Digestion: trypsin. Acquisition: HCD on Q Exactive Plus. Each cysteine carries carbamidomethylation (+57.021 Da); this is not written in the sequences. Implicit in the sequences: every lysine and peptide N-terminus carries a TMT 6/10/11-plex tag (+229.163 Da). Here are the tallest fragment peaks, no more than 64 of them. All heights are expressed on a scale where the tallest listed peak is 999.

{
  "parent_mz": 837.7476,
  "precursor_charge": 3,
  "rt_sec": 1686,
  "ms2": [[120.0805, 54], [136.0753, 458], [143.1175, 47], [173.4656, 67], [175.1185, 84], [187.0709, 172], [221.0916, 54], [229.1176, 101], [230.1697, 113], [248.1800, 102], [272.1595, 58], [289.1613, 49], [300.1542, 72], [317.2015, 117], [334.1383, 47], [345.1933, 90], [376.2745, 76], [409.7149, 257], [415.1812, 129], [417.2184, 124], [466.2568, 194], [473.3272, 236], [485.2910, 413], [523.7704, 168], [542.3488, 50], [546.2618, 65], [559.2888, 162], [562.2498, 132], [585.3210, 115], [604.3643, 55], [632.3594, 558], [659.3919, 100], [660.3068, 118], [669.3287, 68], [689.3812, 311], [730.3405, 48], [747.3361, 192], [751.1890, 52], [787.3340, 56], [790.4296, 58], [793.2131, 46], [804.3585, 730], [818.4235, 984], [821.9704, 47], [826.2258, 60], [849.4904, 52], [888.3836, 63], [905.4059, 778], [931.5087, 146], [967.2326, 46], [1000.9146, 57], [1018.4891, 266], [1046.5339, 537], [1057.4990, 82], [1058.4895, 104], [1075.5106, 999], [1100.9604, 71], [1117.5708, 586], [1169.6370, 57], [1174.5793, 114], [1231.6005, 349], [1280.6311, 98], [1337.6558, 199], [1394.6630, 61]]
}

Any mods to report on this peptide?
No, none to report.

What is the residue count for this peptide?
Residues: 22.

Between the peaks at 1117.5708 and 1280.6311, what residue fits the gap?
The residue matching the gap of 163.0603 is tyrosine (Y), residue mass 163.0633.

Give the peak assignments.
| m/z | ion |
|---|---|
| 175.1185 | y(1) |
| 289.1613 | y(2) |
| 417.2184 | y(3) |
| 546.2618 | y(4) |
| 660.3068 | y(5) |
| 747.3361 | y(6) |
| 804.3585 | y(7) |
| 905.4059 | y(8) |
| 1018.4891 | y(9) |
| 1075.5106 | y(10) |
| 1174.5793 | y(11) |
| 1231.6005 | y(12) |
| 1394.6630 | y(13) |
| 317.2015 | b(1) |
| 485.2910 | b(3) |
| 632.3594 | b(4) |
| 689.3812 | b(5) |
| 818.4235 | b(6) |
| 931.5087 | b(7) |
| 1046.5339 | b(8) |
| 1117.5708 | b(9) |
| 1280.6311 | b(10) |
| 1337.6558 | b(11) |
| 787.3340 | y(7)-NH3 |
| 888.3836 | y(8)-NH3 |
| 1057.4990 | y(10)-H2O |
| 1058.4895 | y(10)-NH3 |
| 604.3643 | a(4) |
| 790.4296 | a(6) |
| 187.0709 | int(GE) |
| 221.0916 | int(YG) |
| 229.1176 | int(LD) |
| 272.1595 | int(GLT) |
| 300.1542 | int(GEL) |
| 334.1383 | int(FGE) |
| 415.1812 | int(GELD) |
| 120.0805 | imm F |
| 136.0753 | imm Y |
| 230.1697 | cleaved tag |

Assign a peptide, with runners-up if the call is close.
SPAFGELDAYGVGLTGSNEQNR
Certainty: 0.99
Runners-up: none in contention

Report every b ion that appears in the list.
b1, b3, b4, b5, b6, b7, b8, b9, b10 and b11.

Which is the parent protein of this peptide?
Methylenetetrahydrofolate reductase-like protein (CTHT_0033700, G0S5U9, Chaetomium thermophilum), residues 352 to 373.